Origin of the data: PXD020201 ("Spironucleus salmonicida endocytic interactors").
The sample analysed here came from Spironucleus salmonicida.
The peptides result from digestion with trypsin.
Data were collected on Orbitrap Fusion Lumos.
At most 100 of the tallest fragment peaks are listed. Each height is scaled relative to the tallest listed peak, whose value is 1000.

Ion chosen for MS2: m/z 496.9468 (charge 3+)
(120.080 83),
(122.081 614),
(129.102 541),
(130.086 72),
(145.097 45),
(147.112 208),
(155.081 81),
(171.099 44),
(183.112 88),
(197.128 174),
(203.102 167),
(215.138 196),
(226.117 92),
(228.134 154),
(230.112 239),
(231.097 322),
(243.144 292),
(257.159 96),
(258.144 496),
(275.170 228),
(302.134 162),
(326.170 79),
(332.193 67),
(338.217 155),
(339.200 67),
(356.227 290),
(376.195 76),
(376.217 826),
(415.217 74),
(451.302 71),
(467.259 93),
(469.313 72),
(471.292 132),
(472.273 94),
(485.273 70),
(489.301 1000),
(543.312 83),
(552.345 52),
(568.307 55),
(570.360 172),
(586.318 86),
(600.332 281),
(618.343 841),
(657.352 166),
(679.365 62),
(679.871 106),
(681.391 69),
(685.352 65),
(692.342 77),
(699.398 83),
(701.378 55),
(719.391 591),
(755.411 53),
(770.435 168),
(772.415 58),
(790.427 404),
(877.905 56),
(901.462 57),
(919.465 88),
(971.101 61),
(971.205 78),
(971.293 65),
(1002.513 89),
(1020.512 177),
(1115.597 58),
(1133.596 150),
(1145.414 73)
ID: LNKLTEATEITQK 99%
Chemical formula: C64H113N17O23 | Precursor mass error: -0.6 ppm | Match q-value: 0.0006 | Taxon: Spironucleus salmonicida | Observed mass: 1487.819 Da
Peak identities: 489.301 is y4 | 618.343 is y5 | 376.217 is y3 | 719.391 is y6 | 129.102 is y1-H2O | 258.144 is y2-NH3 | 790.427 is y7 | 231.097 is TE internal | 243.144 is NK internal | 356.227 is b3 | 600.332 is y5-H2O | 230.112 is TQ internal | 275.170 is y2 | 147.112 is y1 | 215.138 is LT internal | 1020.512 is y9 | 197.128 is LT-H2O internal | 570.360 is b5 | 770.435 is b7 | 203.102 is TE-CO internal | 302.134 is TEA internal | 338.217 is b3-H2O | 228.134 is b2 | 1133.596 is y10 | 471.292 is y4-H2O | 257.159 is y2-H2O | 472.273 is y4-NH3 | 1002.513 is y9-H2O | 919.465 is y8 | 699.398 is b6 | 415.217 is LTEA internal | 469.313 is b4 | 130.086 is y1-NH3 | 451.302 is b4-H2O | 681.391 is b6-H2O | 339.200 is b3-NH3 | 679.365 is y12-H2O^2 | 772.415 is y7-H2O | 1115.597 is y10-H2O | 901.462 is y8-H2O | 701.378 is y6-H2O | 552.345 is b5-H2O